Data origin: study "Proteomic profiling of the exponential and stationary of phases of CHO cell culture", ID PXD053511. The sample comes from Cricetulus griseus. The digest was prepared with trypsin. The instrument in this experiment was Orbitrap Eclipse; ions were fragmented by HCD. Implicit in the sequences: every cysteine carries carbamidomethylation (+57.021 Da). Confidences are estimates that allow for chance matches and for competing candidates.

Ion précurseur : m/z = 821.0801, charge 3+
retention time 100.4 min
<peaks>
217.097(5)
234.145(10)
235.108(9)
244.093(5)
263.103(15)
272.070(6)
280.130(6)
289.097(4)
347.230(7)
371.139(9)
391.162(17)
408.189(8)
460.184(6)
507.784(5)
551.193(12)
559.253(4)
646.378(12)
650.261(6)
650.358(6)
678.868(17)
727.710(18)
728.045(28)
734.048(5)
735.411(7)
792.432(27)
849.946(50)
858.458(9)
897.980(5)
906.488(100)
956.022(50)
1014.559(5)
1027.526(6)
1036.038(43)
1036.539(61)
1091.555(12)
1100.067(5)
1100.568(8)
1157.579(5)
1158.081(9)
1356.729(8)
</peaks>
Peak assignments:
ion	m/z
y2 +SK	234.145
y3 +L	347.230
y6 +LGE	646.378
y8 +PD	858.458
y9 +R	1014.559
y9^2	507.784
y11^2 +WV	650.358
y12 +G	1356.729
y12^2	678.868
y13^2 +L	735.411
y14^2 +N	792.432
y15^2 +D	849.946
y16^2 +L	906.488
y17^2 +V	956.022
y18^2 +C	1036.038
y19^2 +Q	1100.067
y20^2 +D	1157.579
b2 +FD	263.103
b3 +Q	391.162
b4 +C	551.193
b5 +V	650.261
y16-17^2	897.980
y18-17^2	1027.526
y19-17^2	1091.555
a2	235.108
internal-DQ	244.093
internal-QC	289.097
y18^2 13C	1036.539
y19^2 13C	1100.568
y20^2 13C	1158.081
Likeliest peptide: FDQCVLDNLGWVRPDLGELSK [99%]
Calculated monoisotopic mass: 2460.2107 Da
Mass error: +3.1 ppm
Bond coverage: 15 of 20
From protein: NADH dehydrogenase [ubiquinone] 1 alpha subcomplex subunit 8 (Ndufa8, G3IBT8)
Protein positions: 107-127
Order taken from the database: W11-V12, P14-D15, L16-E18, S20-K21